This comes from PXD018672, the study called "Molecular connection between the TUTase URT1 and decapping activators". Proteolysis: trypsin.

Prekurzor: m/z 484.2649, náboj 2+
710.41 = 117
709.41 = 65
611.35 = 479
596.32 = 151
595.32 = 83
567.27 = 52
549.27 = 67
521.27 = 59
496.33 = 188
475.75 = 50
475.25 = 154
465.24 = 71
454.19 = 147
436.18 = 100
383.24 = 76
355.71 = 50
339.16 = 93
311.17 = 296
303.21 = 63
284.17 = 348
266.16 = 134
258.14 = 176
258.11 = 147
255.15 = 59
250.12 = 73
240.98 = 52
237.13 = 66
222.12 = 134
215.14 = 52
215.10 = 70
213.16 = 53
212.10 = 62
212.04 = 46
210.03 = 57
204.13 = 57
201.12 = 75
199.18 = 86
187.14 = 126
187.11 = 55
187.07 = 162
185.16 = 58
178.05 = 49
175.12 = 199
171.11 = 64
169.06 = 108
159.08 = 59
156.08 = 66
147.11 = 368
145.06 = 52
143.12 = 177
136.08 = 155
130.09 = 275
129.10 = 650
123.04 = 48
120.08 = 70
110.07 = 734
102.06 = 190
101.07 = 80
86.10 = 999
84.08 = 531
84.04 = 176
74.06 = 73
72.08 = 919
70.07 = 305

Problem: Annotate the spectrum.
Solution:
86.10,L/I immonium
72.08,V immonium
110.07,H immonium
129.10,y1-H2O
84.08,K-NH3 immonium
611.35,y5
147.11,y1
284.17,y2
130.09,y1-NH3
102.06,a1
496.33,y4
143.12,internal AV-CO
84.04,E-H2O immonium
187.07,b2
475.25,prec-H2O++
258.11,b3
454.19,b5-H2O
266.16,y2-H2O
710.41,y6
169.06,b2-H2O
339.16,b4-H2O
383.24,y3
465.24,internal DLVH
215.10,internal VD
237.13,internal VH
171.11,internal AV
159.08,a2
185.16,internal LV-CO
187.11,internal VD-CO
213.16,internal LV
567.27,b6-H2O
475.75,prec-NH3++
355.71,y6++

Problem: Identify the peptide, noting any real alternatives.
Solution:
* EGAVDLVHK: 99%

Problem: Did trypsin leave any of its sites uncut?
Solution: None present.